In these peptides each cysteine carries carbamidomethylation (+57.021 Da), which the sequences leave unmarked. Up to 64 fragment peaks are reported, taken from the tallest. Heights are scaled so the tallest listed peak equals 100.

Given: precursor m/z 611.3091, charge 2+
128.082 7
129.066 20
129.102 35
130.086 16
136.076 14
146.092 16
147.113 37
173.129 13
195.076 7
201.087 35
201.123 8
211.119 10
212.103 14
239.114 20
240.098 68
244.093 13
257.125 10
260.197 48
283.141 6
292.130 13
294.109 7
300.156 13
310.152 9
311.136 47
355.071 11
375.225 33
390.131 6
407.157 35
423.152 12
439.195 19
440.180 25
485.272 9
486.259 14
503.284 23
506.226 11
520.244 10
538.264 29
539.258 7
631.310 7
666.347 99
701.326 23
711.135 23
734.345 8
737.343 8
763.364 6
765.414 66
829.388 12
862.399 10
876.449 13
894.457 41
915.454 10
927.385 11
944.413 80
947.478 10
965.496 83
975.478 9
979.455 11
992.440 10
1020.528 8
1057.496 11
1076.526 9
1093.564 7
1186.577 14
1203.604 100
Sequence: QQAEVYQDLK, 99%
Mods: none
Chemical formula: C53H84N14O19
Explained intensity: 73%
Cleavages seen: 9 of 9
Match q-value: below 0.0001
Stretches of unproven order: none
Peak annotations:
m/z 129.10: y1-H2O
m/z 130.09: y1-NH3
m/z 136.08: immonium Y
m/z 147.11: y1
m/z 201.09: int. AE
m/z 239.11: b2-H2O
m/z 240.10: b2-NH3
m/z 244.09: int. QD
m/z 257.13: b2
m/z 260.20: y2
m/z 292.13: int. YQ
m/z 300.16: int. AEV
m/z 310.15: b3-H2O
m/z 311.14: b3-NH3
m/z 375.23: y3
m/z 407.16: int. YQD
m/z 439.20: b4-H2O
m/z 440.18: b4-NH3
m/z 485.27: y4-H2O
m/z 486.26: y4-NH3
m/z 503.28: y4
m/z 506.23: int. VYQD
m/z 520.24: int. EVYQ
m/z 538.26: b5-H2O
m/z 666.35: y5
m/z 701.33: b6-H2O
m/z 765.41: y6
m/z 829.39: b7-H2O
m/z 876.45: y7-H2O
m/z 894.46: y7
m/z 944.41: b8-H2O
m/z 947.48: y8-H2O
m/z 965.50: y8
m/z 1057.50: b9-H2O
m/z 1076.53: y9-NH3
m/z 1093.56: y9

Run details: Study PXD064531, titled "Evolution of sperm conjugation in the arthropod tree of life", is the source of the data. Digestion was done with trypsin. MS used: Orbitrap Fusion Lumos.